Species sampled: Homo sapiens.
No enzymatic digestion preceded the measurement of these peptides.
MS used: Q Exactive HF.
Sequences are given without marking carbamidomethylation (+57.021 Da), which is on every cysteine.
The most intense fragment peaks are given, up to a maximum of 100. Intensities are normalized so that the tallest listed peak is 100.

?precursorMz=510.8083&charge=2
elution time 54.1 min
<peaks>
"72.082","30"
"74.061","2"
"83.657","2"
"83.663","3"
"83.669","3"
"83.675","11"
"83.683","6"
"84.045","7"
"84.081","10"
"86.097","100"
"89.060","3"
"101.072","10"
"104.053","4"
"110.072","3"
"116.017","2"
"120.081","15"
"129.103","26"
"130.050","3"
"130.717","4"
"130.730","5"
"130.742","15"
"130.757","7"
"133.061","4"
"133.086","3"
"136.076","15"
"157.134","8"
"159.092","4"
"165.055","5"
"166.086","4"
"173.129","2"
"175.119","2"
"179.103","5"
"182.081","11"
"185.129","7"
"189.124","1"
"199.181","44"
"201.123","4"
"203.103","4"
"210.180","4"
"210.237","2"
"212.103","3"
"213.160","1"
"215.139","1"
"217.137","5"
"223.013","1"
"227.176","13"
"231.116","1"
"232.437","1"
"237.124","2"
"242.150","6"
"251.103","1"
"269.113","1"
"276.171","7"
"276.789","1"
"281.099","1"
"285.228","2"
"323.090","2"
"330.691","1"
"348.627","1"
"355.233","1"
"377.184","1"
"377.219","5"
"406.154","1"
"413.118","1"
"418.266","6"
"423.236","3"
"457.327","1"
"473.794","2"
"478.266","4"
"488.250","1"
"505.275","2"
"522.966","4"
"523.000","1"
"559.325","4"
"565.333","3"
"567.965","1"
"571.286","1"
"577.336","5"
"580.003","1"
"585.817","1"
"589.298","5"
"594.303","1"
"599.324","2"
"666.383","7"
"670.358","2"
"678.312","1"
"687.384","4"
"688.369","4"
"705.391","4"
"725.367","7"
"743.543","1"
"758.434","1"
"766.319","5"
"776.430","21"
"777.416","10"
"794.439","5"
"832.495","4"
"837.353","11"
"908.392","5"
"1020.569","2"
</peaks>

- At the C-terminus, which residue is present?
  Alanine (A).

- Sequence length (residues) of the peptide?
  Peptide length = 9 residues.

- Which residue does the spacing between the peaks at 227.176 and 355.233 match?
  Here the gap is 128.057, a match for glutamine (Q) with its residue mass of 128.059.

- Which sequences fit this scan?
  ILQTFKTVA
ID confidence: very strong

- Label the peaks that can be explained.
  72.08: imm(V)
74.06: imm(T)
84.05: imm(Q-NH3)
84.08: imm(K-NH3)
86.10: imm(L/I)
101.07: imm(Q)
120.08: imm(F)
189.12: y2
199.18: a2
201.12: y4-NH3++
227.18: b2
242.15: LQ internal
276.17: FK internal
355.23: b3
377.18: QTF internal
377.22: TFK internal
418.27: y4
478.27: TFKT internal
505.28: QTFK internal
565.33: y5
666.38: y6
776.43: y7-H2O
777.42: y7-NH3
794.44: y7
832.50: b7